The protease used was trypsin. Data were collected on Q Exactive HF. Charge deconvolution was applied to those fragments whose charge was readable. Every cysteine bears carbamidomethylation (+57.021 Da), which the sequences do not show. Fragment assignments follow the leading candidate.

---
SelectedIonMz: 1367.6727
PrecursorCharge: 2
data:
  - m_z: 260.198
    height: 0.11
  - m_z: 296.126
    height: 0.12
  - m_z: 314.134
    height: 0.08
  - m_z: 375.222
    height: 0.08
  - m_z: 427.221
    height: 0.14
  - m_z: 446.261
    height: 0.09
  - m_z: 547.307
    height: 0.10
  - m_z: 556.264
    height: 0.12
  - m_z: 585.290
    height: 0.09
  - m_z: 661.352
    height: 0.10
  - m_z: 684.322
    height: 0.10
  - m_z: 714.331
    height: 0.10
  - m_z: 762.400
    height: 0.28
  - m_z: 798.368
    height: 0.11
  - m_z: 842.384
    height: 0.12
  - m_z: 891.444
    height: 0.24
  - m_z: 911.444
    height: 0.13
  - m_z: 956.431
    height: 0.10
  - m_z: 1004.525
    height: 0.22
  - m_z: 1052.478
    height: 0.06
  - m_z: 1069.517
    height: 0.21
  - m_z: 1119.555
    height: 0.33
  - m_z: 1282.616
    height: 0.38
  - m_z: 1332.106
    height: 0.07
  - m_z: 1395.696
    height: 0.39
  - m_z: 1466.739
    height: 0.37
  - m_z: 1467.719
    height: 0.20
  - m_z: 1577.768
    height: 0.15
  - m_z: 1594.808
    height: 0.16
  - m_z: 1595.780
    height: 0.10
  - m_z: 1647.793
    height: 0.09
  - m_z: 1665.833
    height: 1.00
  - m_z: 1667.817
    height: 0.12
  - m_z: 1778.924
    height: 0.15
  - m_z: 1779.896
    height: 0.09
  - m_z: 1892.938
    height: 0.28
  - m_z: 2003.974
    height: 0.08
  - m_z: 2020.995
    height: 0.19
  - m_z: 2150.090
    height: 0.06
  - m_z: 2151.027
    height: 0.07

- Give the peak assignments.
  260.198 y2, 375.222 y3, 446.261 y4, 547.307 y5, 661.352 y6, 762.400 y7, 891.444 y8, 1004.525 y9, 1119.555 y10, 1282.616 y11, 1395.696 y12, 1466.739 y13, 1594.808 y14, 1665.833 y15, 1778.924 y16, 1892.938 y17, 2020.995 y18, 2150.090 y19, 585.290 b6, 714.331 b7, 842.384 b8, 956.431 b9, 1069.517 b10, 1577.768 y14-NH3, 2003.974 y18-NH3, 1052.478 b10-NH3, 296.126 int PSE-H2O, 314.134 int PSE, 427.221 int PSEL, 556.264 int PSELE, 684.322 int PSELEQ

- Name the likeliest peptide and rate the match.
  ASPSELEQNIAQALYDLETNTADLK
Confidence in the match: confident, 99%

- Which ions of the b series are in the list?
  b6, b7, b8, b9 and b10.

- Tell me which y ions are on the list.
  y2, y3, y4, y5, y6, y7, y8, y9, y10, y11, y12, y13, y14, y15, y16, y17, y18 and y19.

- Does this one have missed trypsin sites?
  None.

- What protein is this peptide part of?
  40S ribosomal protein S7 (BJF96_g3315, A0A2J8D313), residues 15 to 39.